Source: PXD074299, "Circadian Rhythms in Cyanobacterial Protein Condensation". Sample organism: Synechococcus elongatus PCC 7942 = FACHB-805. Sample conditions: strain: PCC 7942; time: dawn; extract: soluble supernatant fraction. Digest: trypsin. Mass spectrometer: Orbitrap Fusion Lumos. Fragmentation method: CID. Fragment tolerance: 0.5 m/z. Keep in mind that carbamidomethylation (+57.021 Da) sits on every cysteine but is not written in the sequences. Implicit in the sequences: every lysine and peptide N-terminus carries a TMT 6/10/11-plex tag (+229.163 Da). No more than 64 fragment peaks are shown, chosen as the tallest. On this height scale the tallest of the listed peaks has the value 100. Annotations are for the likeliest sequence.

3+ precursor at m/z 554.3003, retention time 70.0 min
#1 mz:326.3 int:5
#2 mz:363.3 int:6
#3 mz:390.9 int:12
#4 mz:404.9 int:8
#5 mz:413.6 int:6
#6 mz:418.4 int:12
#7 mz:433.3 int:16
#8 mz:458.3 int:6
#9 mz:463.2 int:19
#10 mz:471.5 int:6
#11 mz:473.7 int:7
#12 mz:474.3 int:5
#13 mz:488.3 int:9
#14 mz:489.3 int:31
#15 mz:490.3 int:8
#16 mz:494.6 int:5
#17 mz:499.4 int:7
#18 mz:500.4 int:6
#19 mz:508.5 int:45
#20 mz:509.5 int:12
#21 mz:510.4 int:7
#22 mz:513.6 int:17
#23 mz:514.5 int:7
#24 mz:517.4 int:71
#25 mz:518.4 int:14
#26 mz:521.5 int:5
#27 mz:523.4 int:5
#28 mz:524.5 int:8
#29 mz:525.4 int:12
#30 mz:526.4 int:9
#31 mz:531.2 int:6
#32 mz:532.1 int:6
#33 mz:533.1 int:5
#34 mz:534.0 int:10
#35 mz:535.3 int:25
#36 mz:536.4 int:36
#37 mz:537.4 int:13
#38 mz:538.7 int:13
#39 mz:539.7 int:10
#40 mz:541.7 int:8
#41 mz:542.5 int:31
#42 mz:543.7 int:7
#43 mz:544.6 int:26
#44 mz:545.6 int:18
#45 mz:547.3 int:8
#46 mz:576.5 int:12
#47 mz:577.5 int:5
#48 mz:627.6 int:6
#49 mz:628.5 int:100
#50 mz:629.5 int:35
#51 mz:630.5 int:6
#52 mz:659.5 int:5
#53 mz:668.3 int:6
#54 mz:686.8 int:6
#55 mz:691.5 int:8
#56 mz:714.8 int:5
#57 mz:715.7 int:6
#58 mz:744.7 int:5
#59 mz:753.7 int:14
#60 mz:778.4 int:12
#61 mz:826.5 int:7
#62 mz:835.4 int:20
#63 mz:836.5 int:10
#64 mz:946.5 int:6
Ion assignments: [(326.3, "y3"), (418.4, "y8^2"), (433.3, "b7-18^2"), (463.2, "y4"), (508.5, "y10-18^2"), (517.4, "y10^2"), (576.5, "y5"), (577.5, "y5 13C"), (628.5, "b4"), (629.5, "b4 13C"), (691.5, "y6"), (753.7, "b13^2"), (778.4, "y7"), (826.5, "b6"), (835.4, "y8"), (836.5, "y8 13C")]
Candidate: LGIDPTGSDIHLGH - 0.99
Mods: only the fixed ones; Elemental formula: C70[13C]4H118N19[15N]O23; Cleavages seen: 8 of 13; Order not fixed by the main ion series: L1-D4, P5-T6, L12-G13